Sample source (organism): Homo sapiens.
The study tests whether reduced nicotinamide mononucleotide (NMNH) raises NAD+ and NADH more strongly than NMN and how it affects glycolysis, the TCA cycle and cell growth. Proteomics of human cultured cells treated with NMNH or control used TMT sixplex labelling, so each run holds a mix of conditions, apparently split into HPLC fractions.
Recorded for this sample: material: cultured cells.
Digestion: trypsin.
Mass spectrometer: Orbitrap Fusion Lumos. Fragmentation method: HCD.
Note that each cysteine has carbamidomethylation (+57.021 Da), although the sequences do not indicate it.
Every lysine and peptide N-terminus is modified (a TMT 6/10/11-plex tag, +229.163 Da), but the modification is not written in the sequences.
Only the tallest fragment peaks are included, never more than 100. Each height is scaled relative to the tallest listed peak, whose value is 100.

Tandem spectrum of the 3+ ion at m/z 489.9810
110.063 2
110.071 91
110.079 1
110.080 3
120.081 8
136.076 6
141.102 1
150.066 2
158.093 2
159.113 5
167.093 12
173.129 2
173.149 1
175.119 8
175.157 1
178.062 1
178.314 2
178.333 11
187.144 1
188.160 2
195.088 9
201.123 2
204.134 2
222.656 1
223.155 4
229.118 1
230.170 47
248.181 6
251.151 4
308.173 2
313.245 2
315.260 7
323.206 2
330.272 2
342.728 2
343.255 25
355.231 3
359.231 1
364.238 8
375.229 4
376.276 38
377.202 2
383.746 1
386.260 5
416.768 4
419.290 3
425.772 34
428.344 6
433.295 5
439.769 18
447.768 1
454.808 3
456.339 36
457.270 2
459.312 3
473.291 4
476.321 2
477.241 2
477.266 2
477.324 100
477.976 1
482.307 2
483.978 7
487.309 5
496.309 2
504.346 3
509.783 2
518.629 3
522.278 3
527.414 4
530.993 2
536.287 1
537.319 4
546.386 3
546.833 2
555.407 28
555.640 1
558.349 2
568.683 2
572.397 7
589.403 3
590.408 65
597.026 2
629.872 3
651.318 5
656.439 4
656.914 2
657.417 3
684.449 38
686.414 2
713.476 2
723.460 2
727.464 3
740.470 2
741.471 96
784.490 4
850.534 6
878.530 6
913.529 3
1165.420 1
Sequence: LIVEGHLTK (very high, 99%)
Mods: only the fixed ones
Elemental formula: C62[13C]8H120N14[15N]2O17
Calculated mass: 1466.9226 Da
Explained intensity: 77%
Cleavages seen: 8 of 8
From protein: Sarcolemmal membrane-associated protein (SLMAP, Q14BN4)
Residues: 419-427
Protein's organism: Homo sapiens
Stretches of unproven order: none
Fragment annotation: 110.071 -> Imm-H, 167.093 -> int(GH-CO), 195.088 -> int(GH), 201.123 -> int(VE-CO), 223.155 -> int(HL-CO), 229.118 -> int(VE), 230.170 -> cleaved tag, 251.151 -> int(HL), 308.173 -> int(GHL), 315.260 -> a1, 343.255 -> b1, 355.231 -> y4-H2O 2+, 364.238 -> y4 2+, 376.276 -> y1, 383.746 -> y5-H2O 2+, 428.344 -> a2, 439.769 -> b6 2+, 456.339 -> b2, 457.270 -> y6 2+, 459.312 -> y2-H2O, 477.324 -> y2, 483.978 -> precursor-H2O 3+, 487.309 -> b7-H2O 2+, 496.309 -> b7 2+, 527.414 -> a3, 546.833 -> b8 2+, 555.407 -> b3, 572.397 -> y3-H2O, 590.408 -> y3, 684.449 -> b4, 713.476 -> a5, 723.460 -> b5-H2O, 727.464 -> y4, 741.471 -> b5, 784.490 -> y5, 850.534 -> a6, 878.530 -> b6, 913.529 -> y6